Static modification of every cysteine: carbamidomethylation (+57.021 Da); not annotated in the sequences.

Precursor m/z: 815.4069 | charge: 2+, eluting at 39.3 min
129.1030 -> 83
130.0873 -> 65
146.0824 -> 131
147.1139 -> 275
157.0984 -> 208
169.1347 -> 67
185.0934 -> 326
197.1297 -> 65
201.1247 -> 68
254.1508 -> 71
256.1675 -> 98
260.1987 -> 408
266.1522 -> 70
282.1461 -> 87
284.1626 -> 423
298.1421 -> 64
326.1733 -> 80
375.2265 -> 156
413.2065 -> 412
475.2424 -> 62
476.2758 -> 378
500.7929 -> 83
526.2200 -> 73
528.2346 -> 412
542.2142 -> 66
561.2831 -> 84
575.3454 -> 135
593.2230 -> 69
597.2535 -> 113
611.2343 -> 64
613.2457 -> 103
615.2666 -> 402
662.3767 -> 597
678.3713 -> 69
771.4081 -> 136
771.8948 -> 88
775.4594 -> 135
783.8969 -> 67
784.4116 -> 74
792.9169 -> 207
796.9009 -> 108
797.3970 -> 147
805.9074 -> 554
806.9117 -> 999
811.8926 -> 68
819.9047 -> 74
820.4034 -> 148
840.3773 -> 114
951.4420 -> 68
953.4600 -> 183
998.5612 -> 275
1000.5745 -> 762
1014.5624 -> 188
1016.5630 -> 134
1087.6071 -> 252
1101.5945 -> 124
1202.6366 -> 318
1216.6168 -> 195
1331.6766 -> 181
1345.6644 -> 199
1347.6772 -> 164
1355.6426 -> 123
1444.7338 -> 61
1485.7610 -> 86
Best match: SPVEDSPQISITDIK as its M+1 isotope
Confidence: good, 85%
Next best: none
Chemical formula: C70H117N17O27; Calculated monoisotopic mass: 1627.8305 Da; Backbone bonds with an ion: 12 of 14; Protein: Transketolase-like protein 2 (TKTL2, Q9H0I9); Location: 292-306; Neutral mass: 1628.799 Da (M+1 peak)
Identified fragments:
129.1030 -> 83 y1-H2O
130.0873 -> 65 y1-NH3
146.0824 -> 131 n/a
147.1139 -> 275 y1
157.0984 -> 208 a2
169.1347 -> 67 int PV-CO
185.0934 -> 326 b2
197.1297 -> 65 int PV
201.1247 -> 68 int IS
254.1508 -> 71 n/a
256.1675 -> 98 a3
260.1987 -> 408 y2
266.1522 -> 70 b3-H2O
282.1461 -> 87 n/a
284.1626 -> 423 b3
298.1421 -> 64 n/a
326.1733 -> 80 int PVE
375.2265 -> 156 y3
413.2065 -> 412 b4
475.2424 -> 62 n/a
476.2758 -> 378 y4
500.7929 -> 83 n/a
526.2200 -> 73 n/a
528.2346 -> 412 b5
542.2142 -> 66 n/a
561.2831 -> 84 n/a
575.3454 -> 135 n/a
593.2230 -> 69 n/a
597.2535 -> 113 b6-H2O
611.2343 -> 64 n/a
613.2457 -> 103 n/a
615.2666 -> 402 b6
662.3767 -> 597 n/a
678.3713 -> 69 n/a
771.4081 -> 136 y14++
771.8948 -> 88 n/a
775.4594 -> 135 n/a
783.8969 -> 67 n/a
784.4116 -> 74 n/a
792.9169 -> 207 n/a
796.9009 -> 108 n/a
797.3970 -> 147 n/a
805.9074 -> 554 n/a
806.9117 -> 999 n/a
811.8926 -> 68 n/a
819.9047 -> 74 n/a
820.4034 -> 148 n/a
840.3773 -> 114 b8
951.4420 -> 68 n/a
953.4600 -> 183 b9
998.5612 -> 275 n/a
1000.5745 -> 762 n/a
1014.5624 -> 188 n/a
1016.5630 -> 134 n/a
1087.6071 -> 252 n/a
1101.5945 -> 124 n/a
1202.6366 -> 318 n/a
1216.6168 -> 195 n/a
1331.6766 -> 181 n/a
1345.6644 -> 199 n/a
1347.6772 -> 164 n/a
1355.6426 -> 123 n/a
1444.7338 -> 61 n/a
1485.7610 -> 86 n/a

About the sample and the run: Sampled organism(s): Homo sapiens. The protein sample was treated with trypsin for digestion. Fragmentation used: HCD.